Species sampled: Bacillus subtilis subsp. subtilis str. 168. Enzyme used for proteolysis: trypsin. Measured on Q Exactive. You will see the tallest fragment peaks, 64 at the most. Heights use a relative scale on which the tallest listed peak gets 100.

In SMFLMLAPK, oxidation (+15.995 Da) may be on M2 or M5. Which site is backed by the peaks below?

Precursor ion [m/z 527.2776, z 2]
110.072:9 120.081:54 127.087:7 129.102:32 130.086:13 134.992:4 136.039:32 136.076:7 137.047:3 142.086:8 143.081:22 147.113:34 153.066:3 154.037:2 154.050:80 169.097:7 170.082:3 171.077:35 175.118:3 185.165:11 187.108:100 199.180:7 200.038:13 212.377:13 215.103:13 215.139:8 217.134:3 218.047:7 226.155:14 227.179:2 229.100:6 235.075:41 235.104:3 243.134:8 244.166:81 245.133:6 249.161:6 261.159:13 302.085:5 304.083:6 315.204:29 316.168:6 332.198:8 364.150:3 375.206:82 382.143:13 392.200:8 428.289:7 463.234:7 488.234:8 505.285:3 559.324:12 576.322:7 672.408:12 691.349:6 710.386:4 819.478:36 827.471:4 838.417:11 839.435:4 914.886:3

The modification must be on M2, not on M5, to fit b2 at 235.075, b3 at 382.143 and y7 at 819.478. The position is M2, as in SM(+15.99)FLMLAPK.

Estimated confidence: 99%
Assigned peaks: 120.081 immonium F, 129.102 y1-H2O, 130.086 y1-NH3, 147.113 y1, 171.077 b2-CH4SO, 226.155 y2-H2O, 235.075 b2, 244.166 y2, 315.204 y3, 316.168 internal MLA, 382.143 b3, 392.200 internal FLM, 428.289 y4, 505.285 internal FLML, 559.324 y5, 672.408 y6, 819.478 y7